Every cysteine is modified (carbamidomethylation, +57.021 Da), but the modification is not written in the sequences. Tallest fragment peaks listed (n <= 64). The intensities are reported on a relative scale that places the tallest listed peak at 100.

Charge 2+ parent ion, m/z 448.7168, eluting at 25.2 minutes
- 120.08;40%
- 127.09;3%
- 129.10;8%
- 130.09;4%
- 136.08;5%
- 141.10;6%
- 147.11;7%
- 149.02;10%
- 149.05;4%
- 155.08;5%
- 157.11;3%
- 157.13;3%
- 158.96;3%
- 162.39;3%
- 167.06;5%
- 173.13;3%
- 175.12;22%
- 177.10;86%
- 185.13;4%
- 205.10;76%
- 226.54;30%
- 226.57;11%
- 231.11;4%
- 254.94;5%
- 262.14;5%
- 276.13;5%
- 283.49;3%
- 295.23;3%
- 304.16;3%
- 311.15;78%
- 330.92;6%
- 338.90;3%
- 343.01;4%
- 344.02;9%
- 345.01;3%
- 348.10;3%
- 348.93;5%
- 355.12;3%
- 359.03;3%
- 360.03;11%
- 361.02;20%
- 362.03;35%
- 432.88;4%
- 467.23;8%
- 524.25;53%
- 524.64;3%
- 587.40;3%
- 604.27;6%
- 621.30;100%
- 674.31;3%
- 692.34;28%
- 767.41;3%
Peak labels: y1 = 175.12 | y2 = 304.16 | y3 = 467.23 | y4 = 524.25 | y5 = 621.30 | y5++ = 311.15 | y6 = 692.34 | b2 = 205.10 | b3 = 276.13 | y1-H2O = 157.11 | y5-NH3 = 604.27 | a2 = 177.10 | int PG-CO = 127.09 | int PG = 155.08 | imm F = 120.08 | imm Y = 136.08
Call: GFAPGYER
Confidence: almost certain, 99%
PTMs: none | Precursor error: +0.3 ppm | Explained intensity: 68% | Measured neutral mass: 895.419 Da

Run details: Origin (species): Fomitopsis pinicola. Enzymatic digestion was performed using trypsin. Acquisition was done on Orbitrap Exploris 480.